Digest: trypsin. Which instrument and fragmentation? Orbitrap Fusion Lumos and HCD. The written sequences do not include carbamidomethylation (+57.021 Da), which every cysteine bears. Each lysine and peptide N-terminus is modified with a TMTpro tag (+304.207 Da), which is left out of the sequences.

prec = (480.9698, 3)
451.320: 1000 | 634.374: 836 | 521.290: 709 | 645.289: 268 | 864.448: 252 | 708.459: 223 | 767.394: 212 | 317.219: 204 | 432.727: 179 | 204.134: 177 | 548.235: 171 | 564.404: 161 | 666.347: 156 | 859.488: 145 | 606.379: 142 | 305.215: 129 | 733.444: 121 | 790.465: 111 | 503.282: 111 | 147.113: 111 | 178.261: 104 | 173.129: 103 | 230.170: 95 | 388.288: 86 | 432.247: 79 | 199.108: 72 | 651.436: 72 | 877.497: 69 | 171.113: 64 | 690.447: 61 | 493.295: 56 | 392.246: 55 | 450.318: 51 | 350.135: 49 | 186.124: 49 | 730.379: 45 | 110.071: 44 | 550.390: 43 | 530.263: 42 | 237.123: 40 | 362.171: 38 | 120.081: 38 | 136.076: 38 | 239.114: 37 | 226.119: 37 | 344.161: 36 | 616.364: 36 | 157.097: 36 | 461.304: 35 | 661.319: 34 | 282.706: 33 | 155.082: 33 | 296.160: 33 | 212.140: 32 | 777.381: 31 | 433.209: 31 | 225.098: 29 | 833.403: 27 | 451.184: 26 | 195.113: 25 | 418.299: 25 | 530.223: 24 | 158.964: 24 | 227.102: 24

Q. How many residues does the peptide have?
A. The peptide has 8 residues.

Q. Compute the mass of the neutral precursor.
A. Taking the proton mass 1.00728 off the m/z and then multiplying by 3 gives 1439.888 Da.

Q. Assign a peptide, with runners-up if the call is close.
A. SEIVGSIK (prob. 0.99)

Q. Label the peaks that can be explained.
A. 157.097 -> int(VG); 282.706 -> y2(2+); 305.215 -> cleaved tag; 317.219 -> y3-18(2+); 392.246 -> b1; 451.320 -> y1; 493.295 -> a2; 503.282 -> b2-18; 521.290 -> b2; 564.404 -> y2; 606.379 -> a3; 616.364 -> b3-18; 634.374 -> b3; 651.436 -> y3; 690.447 -> y4-18; 708.459 -> y4; 733.444 -> b4; 790.465 -> b5; 859.488 -> b6-18; 877.497 -> b6

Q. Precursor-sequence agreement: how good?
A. Calculated m/z: 480.9688; error: +2.1 ppm.